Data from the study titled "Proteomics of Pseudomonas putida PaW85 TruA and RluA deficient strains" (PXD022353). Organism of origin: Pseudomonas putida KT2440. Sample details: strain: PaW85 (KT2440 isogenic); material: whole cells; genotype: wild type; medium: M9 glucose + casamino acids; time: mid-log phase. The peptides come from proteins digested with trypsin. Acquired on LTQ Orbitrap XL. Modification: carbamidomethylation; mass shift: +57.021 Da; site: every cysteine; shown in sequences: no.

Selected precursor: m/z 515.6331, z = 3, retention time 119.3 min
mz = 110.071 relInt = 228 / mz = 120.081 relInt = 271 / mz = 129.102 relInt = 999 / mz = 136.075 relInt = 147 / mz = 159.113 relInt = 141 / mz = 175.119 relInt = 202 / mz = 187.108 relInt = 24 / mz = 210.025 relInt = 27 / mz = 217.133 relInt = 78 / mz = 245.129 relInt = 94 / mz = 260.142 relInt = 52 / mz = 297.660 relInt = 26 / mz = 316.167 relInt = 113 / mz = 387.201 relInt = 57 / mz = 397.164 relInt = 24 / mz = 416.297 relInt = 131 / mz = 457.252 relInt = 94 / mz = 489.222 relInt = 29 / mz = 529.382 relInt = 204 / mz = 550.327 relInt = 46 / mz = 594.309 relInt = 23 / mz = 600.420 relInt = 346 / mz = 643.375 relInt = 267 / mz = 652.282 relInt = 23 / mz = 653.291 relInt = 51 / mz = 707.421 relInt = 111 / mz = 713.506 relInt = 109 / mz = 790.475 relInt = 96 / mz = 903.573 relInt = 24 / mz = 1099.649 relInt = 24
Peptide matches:
1. MKSVEEQLALIKR 99%
Modifications: none | Mass error: +1.2 ppm | Explained intensity: 37% | Bonds covered: 8 of 12 | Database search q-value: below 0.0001 | Protein: Tyrosine--tRNA ligase (tyrS, Q88QQ2) | Protein's organism: Pseudomonas putida | Observed mass: 1543.877 Da
Annotation: 600.42 -> y5, 643.38 -> y11++, 529.38 -> y4, 175.12 -> y1, 416.30 -> y3, 707.42 -> y12++, 713.51 -> y6, 260.14 -> b2, 550.33 -> y9++, 1099.65 -> y9